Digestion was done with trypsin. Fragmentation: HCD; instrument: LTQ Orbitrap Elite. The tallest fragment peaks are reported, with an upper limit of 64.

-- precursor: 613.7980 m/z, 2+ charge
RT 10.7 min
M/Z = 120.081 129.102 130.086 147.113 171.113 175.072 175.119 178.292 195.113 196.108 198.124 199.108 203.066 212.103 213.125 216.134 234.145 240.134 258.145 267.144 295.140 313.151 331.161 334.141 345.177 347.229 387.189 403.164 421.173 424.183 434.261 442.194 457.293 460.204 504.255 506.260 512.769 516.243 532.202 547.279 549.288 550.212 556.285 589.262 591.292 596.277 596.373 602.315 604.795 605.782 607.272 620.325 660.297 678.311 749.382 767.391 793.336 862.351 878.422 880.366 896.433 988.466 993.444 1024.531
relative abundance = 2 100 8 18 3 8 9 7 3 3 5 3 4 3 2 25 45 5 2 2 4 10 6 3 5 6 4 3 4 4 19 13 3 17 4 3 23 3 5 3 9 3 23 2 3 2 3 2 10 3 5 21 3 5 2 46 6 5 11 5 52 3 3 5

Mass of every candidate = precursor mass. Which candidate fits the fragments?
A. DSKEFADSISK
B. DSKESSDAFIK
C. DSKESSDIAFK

A.

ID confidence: 99%
What each peak is: 120.081 [F immonium]; 129.102 [y1-H2O]; 130.086 [y1-NH3]; 147.113 [y1]; 175.072 [a2]; 203.066 [b2]; 216.134 [y2-H2O]; 234.145 [y2]; 240.134 [int(KE-H2O)]; 258.145 [int(KE)]; 313.151 [b3-H2O]; 331.161 [b3]; 334.141 [int(FAD)]; 345.177 [int(SKE)]; 347.229 [y3]; 387.189 [int(ADSI)]; 421.173 [int(FADS)]; 434.261 [y4]; 442.194 [b4-H2O]; 460.204 [b4]; 504.255 [y9-NH3++]; 512.769 [y9++]; 547.279 [y10-H2O++]; 549.288 [y5]; 556.285 [y10++]; 589.262 [b5-H2O]; 602.315 [y6-H2O]; 604.795 [p-H2O++]; 607.272 [b5]; 620.325 [y6]; 660.297 [b6-H2O]; 678.311 [b6]; 749.382 [y7-H2O]; 767.391 [y7]; 793.336 [b7]; 862.351 [b8-H2O]; 878.422 [y8-H2O]; 880.366 [b8]; 896.433 [y8]; 993.444 [b9]; 1024.531 [y9]